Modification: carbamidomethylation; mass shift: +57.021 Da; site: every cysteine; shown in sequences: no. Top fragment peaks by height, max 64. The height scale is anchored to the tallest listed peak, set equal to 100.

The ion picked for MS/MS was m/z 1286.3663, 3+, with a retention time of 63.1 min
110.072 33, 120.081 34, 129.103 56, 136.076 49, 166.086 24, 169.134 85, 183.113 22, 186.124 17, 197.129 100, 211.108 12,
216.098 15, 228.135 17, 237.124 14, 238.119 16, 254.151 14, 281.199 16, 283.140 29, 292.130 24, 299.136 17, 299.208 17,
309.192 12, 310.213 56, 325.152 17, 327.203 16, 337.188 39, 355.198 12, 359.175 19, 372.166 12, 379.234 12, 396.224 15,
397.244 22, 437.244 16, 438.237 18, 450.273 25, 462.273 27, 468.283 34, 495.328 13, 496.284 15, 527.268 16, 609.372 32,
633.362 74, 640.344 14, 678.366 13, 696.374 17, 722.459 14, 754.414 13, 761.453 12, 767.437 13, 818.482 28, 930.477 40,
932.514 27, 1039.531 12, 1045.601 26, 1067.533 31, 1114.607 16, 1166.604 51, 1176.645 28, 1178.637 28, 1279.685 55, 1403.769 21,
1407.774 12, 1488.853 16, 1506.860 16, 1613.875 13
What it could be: {"KGIYSFSFHVIKVYQSQTIQVNLMLNGKPVISAF": 0.99}
Elemental formula: C181H282N44O47S
Explained intensity: 71%
Bond coverage: 20 of 33
Protein: Cerebellin-4 (CBLN4, Q9NTU7)
Position in protein: 117-150
Organism: Homo sapiens
Residues whose order the peaks leave open: K1-G2, S5-F6, S7-F8, Y14-V21, N22-L23, P29-V30, I31-S32
Fragment annotation: {"y1": 166.086, "y2": 237.124, "y4": 437.244, "y6": 633.362, "y7": 761.453, "y8": 818.482, "y9": 932.514, "y10": 1045.601, "y11": 1176.645, "y13": 1403.769, "b2": 186.124, "b3": 299.208, "b4": 462.273, "b6": 696.374, "b8": 930.477, "b9": 1067.533, "b10": 1166.604, "b11": 1279.685, "b11(2+)": 640.344, "b12": 1407.774, "b13": 1506.860, "y15-NH3": 1613.875, "b3-H2O": 281.199, "b6-H2O": 678.366, "b13-H2O": 1488.853, "a9": 1039.531, "internal-PV-CO": 169.134, "internal-PV": 197.129, "internal-QS": 216.098, "internal-QV": 228.135, "internal-YQ": 292.130, "internal-PVI": 310.213, "internal-VNL": 327.203, "internal-NLM": 359.175, "internal-SFH": 372.166, "internal-PVIS": 397.244, "internal-PVISA": 468.283, "imm(H)": 110.072, "imm(F)": 120.081, "imm(Y)": 136.076}

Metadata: Material from Homo sapiens was analysed. The peptide ions were fragmented by HCD.